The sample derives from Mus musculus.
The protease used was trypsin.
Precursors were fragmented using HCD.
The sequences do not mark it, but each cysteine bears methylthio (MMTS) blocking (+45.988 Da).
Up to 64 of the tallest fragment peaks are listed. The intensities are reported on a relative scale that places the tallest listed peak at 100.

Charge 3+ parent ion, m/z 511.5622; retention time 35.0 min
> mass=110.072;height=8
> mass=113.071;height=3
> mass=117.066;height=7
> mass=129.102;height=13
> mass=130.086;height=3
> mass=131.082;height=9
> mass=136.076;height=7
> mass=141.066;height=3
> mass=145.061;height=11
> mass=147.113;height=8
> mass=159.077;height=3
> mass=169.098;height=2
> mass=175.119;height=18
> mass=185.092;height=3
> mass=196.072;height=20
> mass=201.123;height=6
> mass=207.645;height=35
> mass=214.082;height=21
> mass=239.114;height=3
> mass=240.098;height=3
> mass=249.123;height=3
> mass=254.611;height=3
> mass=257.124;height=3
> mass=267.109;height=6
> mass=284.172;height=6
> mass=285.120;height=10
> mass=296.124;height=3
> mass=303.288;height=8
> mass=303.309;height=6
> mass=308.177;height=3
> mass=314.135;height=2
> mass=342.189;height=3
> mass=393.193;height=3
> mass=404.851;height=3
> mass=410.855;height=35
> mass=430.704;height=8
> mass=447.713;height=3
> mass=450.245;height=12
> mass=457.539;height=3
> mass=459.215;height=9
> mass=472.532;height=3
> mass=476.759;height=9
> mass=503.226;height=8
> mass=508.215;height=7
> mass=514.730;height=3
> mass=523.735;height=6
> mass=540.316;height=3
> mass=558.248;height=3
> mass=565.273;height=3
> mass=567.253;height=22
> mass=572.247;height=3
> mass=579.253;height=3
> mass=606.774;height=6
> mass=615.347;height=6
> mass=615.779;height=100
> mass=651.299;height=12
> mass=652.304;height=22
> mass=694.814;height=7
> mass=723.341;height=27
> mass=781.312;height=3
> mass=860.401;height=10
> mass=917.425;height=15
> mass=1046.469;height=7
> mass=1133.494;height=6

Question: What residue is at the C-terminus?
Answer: That is arginine (R).

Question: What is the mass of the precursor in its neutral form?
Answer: 1531.665 Da, found by subtracting 1.00728 from the m/z and multiplying the difference by 3.

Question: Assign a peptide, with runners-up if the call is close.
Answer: GSSAPSEGHASDFQR
Confidence: 99%

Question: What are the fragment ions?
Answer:
615.779: y11 2+
723.341: y6
567.253: y10 2+
652.304: y5
214.082: b3-H2O
175.119: y1
917.425: y8
450.245: y3
651.299: y12 2+
145.061: b2
860.401: y7
285.120: b4-H2O
459.215: y8 2+
131.082: int(SA-CO)
110.072: H immonium
430.704: y7 2+
508.215: int(PSEGH)
694.814: y13 2+
1046.469: y9
117.066: a2
606.774: y11-H2O 2+
523.735: y9 2+
1133.494: y10
514.730: y9-H2O 2+
185.092: int(PS)
565.273: y4
159.077: int(SA)
296.124: int(PSE-H2O)
558.248: y10-H2O 2+
141.066: int(SA-H2O)
579.253: int(PSEGHA)
169.098: int(AP)
314.135: int(PSE)

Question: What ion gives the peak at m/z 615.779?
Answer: m/z 615.779 represents y11 2+, namely the last 11 residues (PSEGHASDFQR), charge 2+.